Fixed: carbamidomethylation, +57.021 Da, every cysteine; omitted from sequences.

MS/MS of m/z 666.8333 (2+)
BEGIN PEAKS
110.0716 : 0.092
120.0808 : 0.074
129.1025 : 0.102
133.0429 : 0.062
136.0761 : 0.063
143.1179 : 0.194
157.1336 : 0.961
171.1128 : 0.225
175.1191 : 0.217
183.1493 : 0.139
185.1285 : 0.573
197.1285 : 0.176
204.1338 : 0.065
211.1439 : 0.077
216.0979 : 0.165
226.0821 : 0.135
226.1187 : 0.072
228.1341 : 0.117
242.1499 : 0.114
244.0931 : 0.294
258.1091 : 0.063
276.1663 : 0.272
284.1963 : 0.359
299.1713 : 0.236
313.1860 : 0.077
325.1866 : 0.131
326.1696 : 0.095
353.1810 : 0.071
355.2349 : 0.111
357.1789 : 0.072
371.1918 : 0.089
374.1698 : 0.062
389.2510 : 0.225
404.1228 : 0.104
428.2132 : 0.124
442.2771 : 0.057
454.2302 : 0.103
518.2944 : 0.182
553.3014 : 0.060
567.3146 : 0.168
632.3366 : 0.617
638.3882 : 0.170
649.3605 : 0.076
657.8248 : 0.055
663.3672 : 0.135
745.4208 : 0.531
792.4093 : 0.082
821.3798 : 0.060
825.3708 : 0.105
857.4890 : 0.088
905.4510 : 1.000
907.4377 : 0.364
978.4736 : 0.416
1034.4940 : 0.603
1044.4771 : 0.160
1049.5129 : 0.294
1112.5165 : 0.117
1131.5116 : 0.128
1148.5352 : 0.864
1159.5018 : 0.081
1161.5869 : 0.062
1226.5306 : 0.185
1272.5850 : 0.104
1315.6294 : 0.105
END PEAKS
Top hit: ALNECLNEITR, 99%
Modified residues: only the fixed ones; Formula: C54H93N17O20S; Mass error: +1.3 ppm; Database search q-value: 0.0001; Neutral mass: 1331.652 Da; Residues whose order the peaks leave open: A1-L2
Explained peaks:
BEGIN PEAKS
110.0716 : 0.092 = unassigned
120.0808 : 0.074 = unassigned
129.1025 : 0.102 = unassigned
133.0429 : 0.062 = imm. C(cam)
136.0761 : 0.063 = unassigned
143.1179 : 0.194 = unassigned
157.1336 : 0.961 = a2
171.1128 : 0.225 = unassigned
175.1191 : 0.217 = y1
183.1493 : 0.139 = unassigned
185.1285 : 0.573 = b2
197.1285 : 0.176 = unassigned
204.1338 : 0.065 = unassigned
211.1439 : 0.077 = unassigned
216.0979 : 0.165 = internal-NE-CO
226.0821 : 0.135 = internal-NE-H2O
226.1187 : 0.072 = unassigned
228.1341 : 0.117 = internal-LN
242.1499 : 0.114 = unassigned
244.0931 : 0.294 = internal-NE
258.1091 : 0.063 = unassigned
276.1663 : 0.272 = y2
284.1963 : 0.359 = unassigned
299.1713 : 0.236 = b3
313.1860 : 0.077 = unassigned
325.1866 : 0.131 = unassigned
326.1696 : 0.095 = unassigned
353.1810 : 0.071 = unassigned
355.2349 : 0.111 = unassigned
357.1789 : 0.072 = internal-LNE
371.1918 : 0.089 = unassigned
374.1698 : 0.062 = unassigned
389.2510 : 0.225 = y3
404.1228 : 0.104 = internal-NEC
428.2132 : 0.124 = b4
442.2771 : 0.057 = unassigned
454.2302 : 0.103 = unassigned
518.2944 : 0.182 = y4
553.3014 : 0.060 = unassigned
567.3146 : 0.168 = unassigned
632.3366 : 0.617 = y5
638.3882 : 0.170 = unassigned
649.3605 : 0.076 = unassigned
657.8248 : 0.055 = precursor-H2O++
663.3672 : 0.135 = unassigned
745.4208 : 0.531 = y6
792.4093 : 0.082 = unassigned
821.3798 : 0.060 = unassigned
825.3708 : 0.105 = unassigned
857.4890 : 0.088 = unassigned
905.4510 : 1.000 = y7
907.4377 : 0.364 = unassigned
978.4736 : 0.416 = unassigned
1034.4940 : 0.603 = y8
1044.4771 : 0.160 = unassigned
1049.5129 : 0.294 = unassigned
1112.5165 : 0.117 = unassigned
1131.5116 : 0.128 = y9-NH3
1148.5352 : 0.864 = y9
1159.5018 : 0.081 = unassigned
1161.5869 : 0.062 = unassigned
1226.5306 : 0.185 = unassigned
1272.5850 : 0.104 = unassigned
1315.6294 : 0.105 = unassigned
END PEAKS

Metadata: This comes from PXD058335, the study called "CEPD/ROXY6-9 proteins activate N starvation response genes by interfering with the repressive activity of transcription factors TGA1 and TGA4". The sample under study is from Arabidopsis thaliana. Conditions of this sample: strain: Col-0; material: root; treatment: biotin 150 µM, 1 h; extract: streptavidin pull-down of biotinylated proteins. The protease here was trypsin. MS/MS acquired on Q Exactive HF. Multiply charged fragments may be listed at their singly charged m/z, since the data were charge-deconvoluted.